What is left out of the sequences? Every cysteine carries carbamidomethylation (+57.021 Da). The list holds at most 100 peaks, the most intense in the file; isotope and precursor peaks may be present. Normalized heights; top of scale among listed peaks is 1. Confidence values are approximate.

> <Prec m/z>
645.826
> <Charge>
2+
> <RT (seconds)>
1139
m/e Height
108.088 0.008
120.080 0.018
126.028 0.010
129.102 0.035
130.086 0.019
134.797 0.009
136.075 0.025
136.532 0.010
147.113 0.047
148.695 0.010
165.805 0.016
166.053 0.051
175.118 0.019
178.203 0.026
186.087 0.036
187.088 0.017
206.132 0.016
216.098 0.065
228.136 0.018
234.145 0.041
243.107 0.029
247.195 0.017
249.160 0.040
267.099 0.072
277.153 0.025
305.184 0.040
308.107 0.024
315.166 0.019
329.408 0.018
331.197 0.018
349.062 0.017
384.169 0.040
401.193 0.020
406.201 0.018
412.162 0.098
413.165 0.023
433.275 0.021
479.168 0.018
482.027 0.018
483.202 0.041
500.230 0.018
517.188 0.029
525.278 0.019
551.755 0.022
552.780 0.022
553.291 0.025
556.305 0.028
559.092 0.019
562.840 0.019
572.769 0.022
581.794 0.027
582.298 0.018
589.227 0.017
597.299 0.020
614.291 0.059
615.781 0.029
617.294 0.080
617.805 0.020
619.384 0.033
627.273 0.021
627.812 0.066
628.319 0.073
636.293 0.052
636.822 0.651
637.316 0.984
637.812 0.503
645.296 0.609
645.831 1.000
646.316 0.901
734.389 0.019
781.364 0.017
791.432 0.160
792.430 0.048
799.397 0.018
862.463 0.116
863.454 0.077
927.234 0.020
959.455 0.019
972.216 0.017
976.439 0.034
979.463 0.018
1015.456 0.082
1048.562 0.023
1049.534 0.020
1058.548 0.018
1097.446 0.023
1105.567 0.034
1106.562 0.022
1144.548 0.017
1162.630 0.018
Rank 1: QGGWAGDSVKASK, confident
Modifications: none | Order not fixed by the main ion series: G6-D7, S8-V9
Assignments: y1 +K 147.113, y2 +S 234.145, y3 +A 305.184, y4 +K 433.275, y6 +SV 619.384, y8 +GD 791.432, y9 +A 862.463, y10 +W 1048.562, y11 +G 1105.567, y11^2 553.291, y12^2 +G 581.794, b2 +QG 186.087, b3 +G 243.107, b5 +WA 500.230, b12 1144.548, b12^2 572.769, y1-18 129.102, y1-17 130.086, b4-17 412.162, b5-17 483.202, prec-18^2 636.822, prec-17^2 637.316, prec^2 645.831, b4-17 isotope 413.165, y12^2 isotope 582.298, prec-17^2 isotope 637.812, y8 isotope 792.430, y11 isotope 1106.562

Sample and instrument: Recorded for this sample: run type: standard. Fragmentation type: HCD. The sample consists of synthetic peptides.